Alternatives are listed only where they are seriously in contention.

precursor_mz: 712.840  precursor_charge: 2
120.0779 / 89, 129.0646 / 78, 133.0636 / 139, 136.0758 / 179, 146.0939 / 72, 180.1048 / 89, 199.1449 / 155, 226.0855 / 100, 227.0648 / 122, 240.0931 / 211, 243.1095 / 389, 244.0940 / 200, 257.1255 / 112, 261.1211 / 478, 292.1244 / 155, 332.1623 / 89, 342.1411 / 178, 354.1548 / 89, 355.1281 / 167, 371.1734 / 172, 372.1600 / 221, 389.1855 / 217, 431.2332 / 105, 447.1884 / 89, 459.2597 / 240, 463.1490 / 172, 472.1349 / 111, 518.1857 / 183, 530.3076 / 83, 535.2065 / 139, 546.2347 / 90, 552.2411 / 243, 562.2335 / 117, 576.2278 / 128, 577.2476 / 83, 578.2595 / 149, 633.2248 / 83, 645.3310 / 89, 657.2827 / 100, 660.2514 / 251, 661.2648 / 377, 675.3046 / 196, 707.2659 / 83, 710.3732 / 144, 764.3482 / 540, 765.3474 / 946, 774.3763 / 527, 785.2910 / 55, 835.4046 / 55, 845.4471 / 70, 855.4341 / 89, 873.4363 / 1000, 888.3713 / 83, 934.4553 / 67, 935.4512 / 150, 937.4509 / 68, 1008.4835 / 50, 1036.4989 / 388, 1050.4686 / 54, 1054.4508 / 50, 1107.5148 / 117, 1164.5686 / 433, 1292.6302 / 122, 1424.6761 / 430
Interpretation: VVLM[+15.9949]ADEVYQQN, firm
Mods: oxidation on M4
Calculated monoisotopic mass: 1423.6653 Da
Intensity explained: 51%
Peptide ends: one end was not made by the enzyme
Order not shown by the fragments: L3-M4
Ion assignments: 133.0636 y1; 136.0758 imm Y; 199.1449 b2; 243.1095 y2-H2O; 244.0940 y2-NH3; 261.1211 y2; 372.1600 y3-NH3; 389.1855 y3; 431.2332 int VLM[+15.9949]A; 459.2597 b4; 463.1490 int M[+15.9949]ADE; 530.3076 b5; 535.2065 y4-NH3; 552.2411 y4; 645.3310 b6; 710.3732 b7-CH4SO; 774.3763 b7; 845.4471 a8; 855.4341 b8-H2O; 873.4363 b8; 1036.4989 b9; 1164.5686 b10; 1292.6302 b11; 1424.6761 precursor

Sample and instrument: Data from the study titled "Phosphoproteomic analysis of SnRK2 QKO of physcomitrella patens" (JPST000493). Conditions of this sample: organism: Physcomitrella patens. Digestion enzyme: trypsin. Spectrometer: TripleTOF 5600.